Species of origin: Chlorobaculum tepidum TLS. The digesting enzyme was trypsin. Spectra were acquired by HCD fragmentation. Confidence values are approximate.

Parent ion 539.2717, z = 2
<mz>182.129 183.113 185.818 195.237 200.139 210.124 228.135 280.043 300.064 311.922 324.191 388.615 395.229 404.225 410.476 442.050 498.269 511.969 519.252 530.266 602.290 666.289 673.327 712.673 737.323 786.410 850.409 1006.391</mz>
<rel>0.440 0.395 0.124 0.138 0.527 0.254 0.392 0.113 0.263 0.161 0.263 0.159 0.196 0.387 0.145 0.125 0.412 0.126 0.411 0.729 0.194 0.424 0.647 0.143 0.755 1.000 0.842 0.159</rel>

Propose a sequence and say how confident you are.
1. QVIAM(+15.99)DASAR (prob. 99%)

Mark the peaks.
786.41 [y8-CH4SO]; 850.41 [y8]; 737.32 [y7]; 530.27 [prec-H2O^2+]; 673.33 [y7-CH4SO]; 200.14 [a2]; 666.29 [y6]; 519.25 [y5]; 228.14 [b2]; 404.23 [y4]; 324.19 [b3-NH3]; 210.12 [b2-H2O]; 395.23 [b4-NH3]; 602.29 [y6-CH4SO]